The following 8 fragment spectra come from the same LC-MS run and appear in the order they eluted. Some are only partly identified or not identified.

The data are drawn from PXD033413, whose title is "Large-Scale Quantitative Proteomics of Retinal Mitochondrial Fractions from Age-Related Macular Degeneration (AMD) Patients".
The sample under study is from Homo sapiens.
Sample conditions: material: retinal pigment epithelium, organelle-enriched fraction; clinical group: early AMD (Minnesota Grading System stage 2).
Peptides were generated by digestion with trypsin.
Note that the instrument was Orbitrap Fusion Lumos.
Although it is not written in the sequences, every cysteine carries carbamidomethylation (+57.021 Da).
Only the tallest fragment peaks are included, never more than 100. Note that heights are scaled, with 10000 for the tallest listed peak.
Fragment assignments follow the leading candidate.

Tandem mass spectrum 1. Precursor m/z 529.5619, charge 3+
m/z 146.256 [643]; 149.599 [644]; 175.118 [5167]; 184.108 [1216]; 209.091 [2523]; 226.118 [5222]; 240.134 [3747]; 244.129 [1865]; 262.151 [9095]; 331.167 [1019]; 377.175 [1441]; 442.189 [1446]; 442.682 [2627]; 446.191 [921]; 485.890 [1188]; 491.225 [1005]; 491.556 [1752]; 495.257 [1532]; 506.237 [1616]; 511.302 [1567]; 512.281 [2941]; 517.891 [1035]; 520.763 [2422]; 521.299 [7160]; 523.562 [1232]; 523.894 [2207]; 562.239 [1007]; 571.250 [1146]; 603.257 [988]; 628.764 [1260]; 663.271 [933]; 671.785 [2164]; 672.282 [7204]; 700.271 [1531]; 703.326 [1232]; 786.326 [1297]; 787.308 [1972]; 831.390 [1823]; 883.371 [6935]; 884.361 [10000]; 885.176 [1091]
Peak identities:
- 175.118: y1
- 262.151: y2
- 703.326: y5
- 884.361: b8
- 523.562: prec-H2O+++
- 523.894: prec-NH3+++
Interpretation: NAEIEPDDYFMSR 75% / other 25%

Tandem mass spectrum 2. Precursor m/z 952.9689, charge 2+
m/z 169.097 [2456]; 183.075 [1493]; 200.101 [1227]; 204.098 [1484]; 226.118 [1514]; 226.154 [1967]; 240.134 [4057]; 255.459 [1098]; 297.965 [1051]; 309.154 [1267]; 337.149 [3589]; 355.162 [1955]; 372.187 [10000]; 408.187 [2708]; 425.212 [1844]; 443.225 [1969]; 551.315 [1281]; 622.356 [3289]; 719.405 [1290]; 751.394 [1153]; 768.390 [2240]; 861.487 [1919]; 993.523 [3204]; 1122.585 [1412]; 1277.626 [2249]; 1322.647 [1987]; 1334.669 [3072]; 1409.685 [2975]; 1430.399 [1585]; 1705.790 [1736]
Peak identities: no assignments
Interpretation: not identified

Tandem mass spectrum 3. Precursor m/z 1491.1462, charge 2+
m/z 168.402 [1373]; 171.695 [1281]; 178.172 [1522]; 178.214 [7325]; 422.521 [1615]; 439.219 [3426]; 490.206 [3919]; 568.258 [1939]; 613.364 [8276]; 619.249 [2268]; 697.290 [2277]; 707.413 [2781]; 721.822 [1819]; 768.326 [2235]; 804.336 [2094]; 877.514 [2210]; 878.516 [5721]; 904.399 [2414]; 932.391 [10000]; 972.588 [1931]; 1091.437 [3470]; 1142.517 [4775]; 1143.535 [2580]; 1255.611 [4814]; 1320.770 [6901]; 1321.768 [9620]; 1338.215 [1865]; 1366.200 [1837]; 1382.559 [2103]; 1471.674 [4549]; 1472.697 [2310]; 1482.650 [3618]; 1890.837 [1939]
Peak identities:
- 439.219: y3
- 568.258: y4
- 1091.437: y8
- 1382.559: y10
- 490.206: b4
- 619.249: b5
- 804.336: b7
- 932.391: b8
- 1142.517: b10
- 1255.611: b11
- 1471.674: b13
- 1890.837: b16
- 904.399: a8
- 1482.650: prec-NH3++
Interpretation: RSMDEANQPLLTDQYQCYAEEYEK 90%
Intensity explained: 44% | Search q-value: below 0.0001

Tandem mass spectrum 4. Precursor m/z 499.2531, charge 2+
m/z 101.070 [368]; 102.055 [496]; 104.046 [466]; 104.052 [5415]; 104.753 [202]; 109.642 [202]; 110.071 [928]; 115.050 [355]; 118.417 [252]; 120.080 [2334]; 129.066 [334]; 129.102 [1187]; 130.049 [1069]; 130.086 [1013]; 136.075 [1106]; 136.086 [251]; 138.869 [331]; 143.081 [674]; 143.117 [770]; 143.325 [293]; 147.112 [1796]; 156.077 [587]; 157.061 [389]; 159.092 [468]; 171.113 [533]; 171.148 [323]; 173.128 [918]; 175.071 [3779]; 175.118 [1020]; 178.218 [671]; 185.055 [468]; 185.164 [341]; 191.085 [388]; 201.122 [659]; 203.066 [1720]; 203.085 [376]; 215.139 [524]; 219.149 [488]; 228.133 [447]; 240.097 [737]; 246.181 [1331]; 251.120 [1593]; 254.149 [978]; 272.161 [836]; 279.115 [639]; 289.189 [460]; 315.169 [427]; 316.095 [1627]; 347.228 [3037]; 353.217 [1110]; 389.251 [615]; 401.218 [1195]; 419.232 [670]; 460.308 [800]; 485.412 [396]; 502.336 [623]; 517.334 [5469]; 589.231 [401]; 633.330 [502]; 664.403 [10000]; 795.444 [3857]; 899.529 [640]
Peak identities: no assignments
Interpretation: no reliable match

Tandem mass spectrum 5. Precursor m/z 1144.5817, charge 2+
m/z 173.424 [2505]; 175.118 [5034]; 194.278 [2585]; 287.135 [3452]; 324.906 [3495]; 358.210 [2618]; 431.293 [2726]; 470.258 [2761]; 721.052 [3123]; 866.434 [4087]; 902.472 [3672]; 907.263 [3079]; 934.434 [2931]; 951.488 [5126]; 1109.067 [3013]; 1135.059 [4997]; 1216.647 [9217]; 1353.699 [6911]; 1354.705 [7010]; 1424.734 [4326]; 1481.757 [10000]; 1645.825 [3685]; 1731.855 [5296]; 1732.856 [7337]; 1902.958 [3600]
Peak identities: no assignments
Interpretation: unidentified
Part of the spectrum fits: ASGAVGLSYGAHSNLCINQLVR, 2+, precursor 1144.08. Ions: y1 175.118, b4 287.135, y10 1216.647, y11 1353.699, y12 1424.734, y13 1481.757, y15 1731.855

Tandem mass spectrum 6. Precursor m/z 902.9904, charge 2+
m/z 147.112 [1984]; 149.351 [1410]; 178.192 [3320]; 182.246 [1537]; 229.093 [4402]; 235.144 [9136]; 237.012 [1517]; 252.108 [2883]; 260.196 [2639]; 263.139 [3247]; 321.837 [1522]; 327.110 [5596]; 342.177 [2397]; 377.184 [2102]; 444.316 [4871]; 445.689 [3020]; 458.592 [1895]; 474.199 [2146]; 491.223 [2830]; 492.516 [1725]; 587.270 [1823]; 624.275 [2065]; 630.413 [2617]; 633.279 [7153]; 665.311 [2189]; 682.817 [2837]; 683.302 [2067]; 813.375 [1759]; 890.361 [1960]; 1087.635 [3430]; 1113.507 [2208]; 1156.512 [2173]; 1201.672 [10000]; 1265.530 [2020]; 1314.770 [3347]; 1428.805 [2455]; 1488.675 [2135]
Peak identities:
- 147.112: y1
- 260.196: y2
- 444.316: y4
- 630.413: y6
- 1087.635: y10
- 1201.672: y11
- 1314.770: y12
- 1428.805: y13
- 263.139: b2
- 377.184: b3
- 491.223: b4
- 474.199: b4-NH3
- 235.144: a2
- 229.093: NN internal
- 342.177: NNL internal
Interpretation: YVNNLNTDQLSVALLK 99%
Intensity explained: 51% | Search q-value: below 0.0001

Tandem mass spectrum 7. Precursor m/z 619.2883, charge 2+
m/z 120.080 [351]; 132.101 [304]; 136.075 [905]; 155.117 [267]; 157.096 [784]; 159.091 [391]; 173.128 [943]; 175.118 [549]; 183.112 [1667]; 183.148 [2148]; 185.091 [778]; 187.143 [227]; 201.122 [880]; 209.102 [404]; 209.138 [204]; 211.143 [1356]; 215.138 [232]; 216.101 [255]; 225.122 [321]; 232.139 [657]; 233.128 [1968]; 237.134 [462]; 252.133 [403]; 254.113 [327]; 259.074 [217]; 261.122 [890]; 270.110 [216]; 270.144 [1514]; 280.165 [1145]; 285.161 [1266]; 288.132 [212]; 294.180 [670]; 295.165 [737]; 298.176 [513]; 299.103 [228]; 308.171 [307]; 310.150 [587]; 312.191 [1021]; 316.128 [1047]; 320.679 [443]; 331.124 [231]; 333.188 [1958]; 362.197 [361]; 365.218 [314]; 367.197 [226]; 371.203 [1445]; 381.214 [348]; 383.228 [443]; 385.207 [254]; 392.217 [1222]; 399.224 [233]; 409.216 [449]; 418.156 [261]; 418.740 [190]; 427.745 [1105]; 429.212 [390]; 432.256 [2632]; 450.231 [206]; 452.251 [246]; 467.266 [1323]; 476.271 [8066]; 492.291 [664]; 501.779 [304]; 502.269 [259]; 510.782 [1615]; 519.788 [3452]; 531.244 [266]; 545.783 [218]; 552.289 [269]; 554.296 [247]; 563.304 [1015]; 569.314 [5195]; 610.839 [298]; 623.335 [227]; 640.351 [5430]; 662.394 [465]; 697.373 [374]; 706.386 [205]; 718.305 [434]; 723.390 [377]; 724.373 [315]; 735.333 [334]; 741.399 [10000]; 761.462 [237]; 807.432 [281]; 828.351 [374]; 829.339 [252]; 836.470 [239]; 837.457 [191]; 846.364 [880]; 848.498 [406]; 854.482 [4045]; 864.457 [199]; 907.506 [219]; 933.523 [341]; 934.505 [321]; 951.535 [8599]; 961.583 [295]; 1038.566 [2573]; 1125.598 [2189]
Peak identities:
- 132.101: y1
- 295.165: y2
- 392.217: y3
- 316.128: b2
- 429.212: b3
- 718.305: b6
- 846.364: b7
- 828.351: b7-H2O
- 829.339: b7-NH3
- 288.132: a2
- 136.075: imm. Y
- 159.091: imm. W
Interpretation: WELSSDQPYL 90%
Intensity explained: 7% | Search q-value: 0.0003

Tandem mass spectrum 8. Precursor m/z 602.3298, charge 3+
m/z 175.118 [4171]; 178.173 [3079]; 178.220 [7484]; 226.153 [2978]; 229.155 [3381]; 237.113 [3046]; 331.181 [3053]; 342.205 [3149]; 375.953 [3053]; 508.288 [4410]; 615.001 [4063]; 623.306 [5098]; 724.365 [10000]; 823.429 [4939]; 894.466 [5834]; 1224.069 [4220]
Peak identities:
- 175.118: y1
- 508.288: y4
- 623.306: y5
- 724.365: y6
- 823.429: y7
- 894.466: y8
Interpretation: GLIDLALSQAVTDVYAR 90%
Intensity explained: 48% | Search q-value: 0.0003